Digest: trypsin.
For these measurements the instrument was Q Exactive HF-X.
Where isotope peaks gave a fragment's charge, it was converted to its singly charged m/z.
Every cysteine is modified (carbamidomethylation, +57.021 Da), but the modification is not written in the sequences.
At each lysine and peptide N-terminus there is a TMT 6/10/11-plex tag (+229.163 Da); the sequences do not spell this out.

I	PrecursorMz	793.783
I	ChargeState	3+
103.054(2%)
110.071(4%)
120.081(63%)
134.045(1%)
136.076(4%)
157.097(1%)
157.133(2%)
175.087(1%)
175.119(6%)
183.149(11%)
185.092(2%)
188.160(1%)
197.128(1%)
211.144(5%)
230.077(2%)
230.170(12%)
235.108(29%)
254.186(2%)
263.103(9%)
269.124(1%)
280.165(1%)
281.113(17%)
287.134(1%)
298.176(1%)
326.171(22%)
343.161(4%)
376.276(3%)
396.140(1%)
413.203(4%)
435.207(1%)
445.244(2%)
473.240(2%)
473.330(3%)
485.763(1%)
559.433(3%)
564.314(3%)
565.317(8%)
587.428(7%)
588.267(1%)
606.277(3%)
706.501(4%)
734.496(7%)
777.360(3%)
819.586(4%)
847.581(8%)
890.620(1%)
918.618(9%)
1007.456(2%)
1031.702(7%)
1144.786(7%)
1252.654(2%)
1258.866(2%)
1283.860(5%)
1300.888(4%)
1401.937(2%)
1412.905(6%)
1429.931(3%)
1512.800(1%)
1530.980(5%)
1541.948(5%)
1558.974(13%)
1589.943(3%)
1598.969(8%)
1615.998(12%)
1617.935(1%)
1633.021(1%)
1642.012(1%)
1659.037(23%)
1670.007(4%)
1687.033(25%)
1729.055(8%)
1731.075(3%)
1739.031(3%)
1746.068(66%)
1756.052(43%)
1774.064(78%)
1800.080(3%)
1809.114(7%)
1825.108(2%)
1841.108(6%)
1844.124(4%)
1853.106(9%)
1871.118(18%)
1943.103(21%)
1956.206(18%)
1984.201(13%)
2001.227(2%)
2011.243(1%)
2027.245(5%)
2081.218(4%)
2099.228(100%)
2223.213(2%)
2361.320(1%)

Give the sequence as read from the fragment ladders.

The precursor sits at m/z 793.783 with charge 3+, so the neutral mass is 2378.327 Da.

y series, read from the C-terminus, beginning at water plus a proton (19.018):
y1 134.045: +115.027 = D
y2 281.113: +147.068 = F
y3 396.140: +115.027 = D
y5 606.277: +210.137 = tentatively L/I + P, order unknown
Subtracting the last y ion from MH+: 1773.06 = a gap (residues unknown)

b series, read from the N-terminus, beginning at a proton (1.007):
b1 587.428: +586.421 = K(+229.16) with the terminal +229.16
b2 734.496: +147.068 = F
b3 847.581: +113.085 = L/I
b4 918.618: +71.037 = A
b5 1031.702: +113.084 = L/I
b6 1144.786: +113.084 = L/I
b7 1300.888: +156.102 = R
b8 1429.931: +129.043 = E
b9 1558.974: +129.043 = E
b10 1615.998: +57.024 = G
b11 1687.033: +71.035 = A
b12 1774.064: +87.031 = S
b13 1871.118: +97.054 = P
b14 1984.201: +113.083 = L/I
b15 2099.228: +115.027 = D
End of the b ladder to MH+ - H2O: 262.10 = tentatively D + F, or M + M, order unknown

The peptide in the match is KFLALLREEGASPLDFD, at 2378.325 Da by calculation. The masses do not tell L from I, so that choice is not read from the ladders.

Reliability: almost certain
What each peak is:
| m/z | ion |
|---|---|
| 120.081 | F immonium |
| 134.045 | y1 |
| 157.097 | int(SP-CO) |
| 183.149 | int(PL-CO) |
| 185.092 | int(SP) |
| 211.144 | int(PL) |
| 230.170 | whole tag |
| 263.103 | y2-H2O |
| 280.165 | int(SPL-H2O) |
| 281.113 | y2 |
| 298.176 | int(SPL) |
| 326.171 | int(PLD) |
| 396.140 | y3 |
| 413.203 | int(SPLD) |
| 473.240 | int(PLDF) |
| 559.433 | a1 |
| 587.428 | b1 |
| 588.267 | y5-H2O |
| 606.277 | y5 |
| 706.501 | a2 |
| 734.496 | b2 |
| 819.586 | a3 |
| 847.581 | b3 |
| 890.620 | a4 |
| 918.618 | b4 |
| 1031.702 | b5 |
| 1144.786 | b6 |
| 1283.860 | b7-NH3 |
| 1300.888 | b7 |
| 1401.937 | a8 |
| 1412.905 | b8-NH3 |
| 1429.931 | b8 |
| 1530.980 | a9 |
| 1541.948 | b9-NH3 |
| 1558.974 | b9 |
| 1598.969 | b10-NH3 |
| 1615.998 | b10 |
| 1659.037 | a11 |
| 1670.007 | b11-NH3 |
| 1687.033 | b11 |
| 1746.068 | a12 |
| 1756.052 | b12-H2O |
| 1774.064 | b12 |
| 1853.106 | b13-H2O |
| 1871.118 | b13 |
| 1956.206 | a14 |
| 1984.201 | b14 |
| 2081.218 | b15-H2O |
| 2099.228 | b15 |